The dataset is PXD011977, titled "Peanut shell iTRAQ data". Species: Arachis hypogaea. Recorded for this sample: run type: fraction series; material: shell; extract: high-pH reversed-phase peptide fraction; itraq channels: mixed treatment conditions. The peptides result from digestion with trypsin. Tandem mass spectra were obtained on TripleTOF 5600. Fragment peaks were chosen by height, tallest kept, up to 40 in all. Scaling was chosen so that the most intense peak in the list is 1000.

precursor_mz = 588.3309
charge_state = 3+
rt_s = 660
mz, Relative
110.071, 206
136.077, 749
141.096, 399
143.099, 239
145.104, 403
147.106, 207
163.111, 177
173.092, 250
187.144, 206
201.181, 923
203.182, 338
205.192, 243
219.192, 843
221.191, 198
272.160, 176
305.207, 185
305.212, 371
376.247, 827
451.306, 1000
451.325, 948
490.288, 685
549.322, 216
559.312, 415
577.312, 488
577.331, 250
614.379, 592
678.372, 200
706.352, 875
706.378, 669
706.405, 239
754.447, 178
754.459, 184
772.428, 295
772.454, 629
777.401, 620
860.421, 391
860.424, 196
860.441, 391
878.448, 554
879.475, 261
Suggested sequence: [+304.2054]-ANSEATLGTYK[+304.2054]
Reliability: 99%
Formula: C63[13C]14H127N19[15N]2O25 | Precursor mass error: -0.8 ppm | Cleavages seen: 9 of 10 | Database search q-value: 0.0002 | Precursor neutral mass: 1761.971 Da | Stretches of unproven order: G8-T9
Peak assignments: [(451.325, "y1"), (376.247, "b1"), (136.077, "Y immonium"), (490.288, "b2"), (706.378, "b4"), (772.454, "y4"), (777.401, "b5"), (614.379, "y2"), (878.448, "b6"), (559.312, "b3-18"), (860.441, "b6-18"), (305.212, "whole tag"), (173.092, "internal-AT"), (577.331, "b3"), (549.322, "a3"), (678.372, "a4"), (754.447, "y4-18"), (272.160, "internal-TLG")]